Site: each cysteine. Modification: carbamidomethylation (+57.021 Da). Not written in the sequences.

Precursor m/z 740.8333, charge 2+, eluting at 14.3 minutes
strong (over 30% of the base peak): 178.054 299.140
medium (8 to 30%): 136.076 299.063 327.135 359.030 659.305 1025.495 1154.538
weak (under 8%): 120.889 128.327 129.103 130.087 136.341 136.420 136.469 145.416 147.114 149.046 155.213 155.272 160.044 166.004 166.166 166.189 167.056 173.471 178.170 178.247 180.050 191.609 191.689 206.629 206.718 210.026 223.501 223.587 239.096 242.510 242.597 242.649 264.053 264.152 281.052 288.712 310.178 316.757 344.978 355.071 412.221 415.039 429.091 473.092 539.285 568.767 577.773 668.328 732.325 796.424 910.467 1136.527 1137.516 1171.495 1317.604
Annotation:
147.11 y1
310.18 y2
539.29 y4
668.33 y5
796.42 y6
910.47 y7
1025.50 y8
1154.54 y9
577.77 y9^2+
1317.60 y10
659.31 y10^2+
327.14 b2
1171.50 b9
129.10 y1-H2O
130.09 y1-NH3
1136.53 y9-H2O
1137.52 y9-NH3
568.77 y9-H2O^2+
299.14 a2
732.33 parent-NH3^2+
136.08 imm(Y)
Interpretation: YYEDNKETQYK (0.99)
Mods: none; Formula: C66H93N15O24; Intensity explained: 44%; Bonds covered: 9 of 10; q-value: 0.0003; Protein match: Peptidyl-prolyl cis-trans isomerase ppiD (ppiD, Q1Q206); Protein positions: 251-261; Residues whose order the peaks leave open: T8-Q9

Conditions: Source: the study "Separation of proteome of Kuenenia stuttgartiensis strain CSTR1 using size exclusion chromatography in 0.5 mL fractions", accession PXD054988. This sample is of Candidatus Kuenenia stuttgartensis origin. Cell extract of the anammox bacterium Kuenenia stuttgartiensis strain CSTR1 was separated by size exclusion chromatography into 0.5 mL fractions. Each fraction and the crude extract were analysed by shotgun proteomics to map protein elution profiles. The sample: run type: fraction series; strain: CSTR1; material: cell extract; extract: size exclusion fraction F3 (0.5 mL); fraction: F3. The digest was prepared with trypsin. Peptides were fragmented with HCD and the spectra were recorded on Orbitrap Fusion.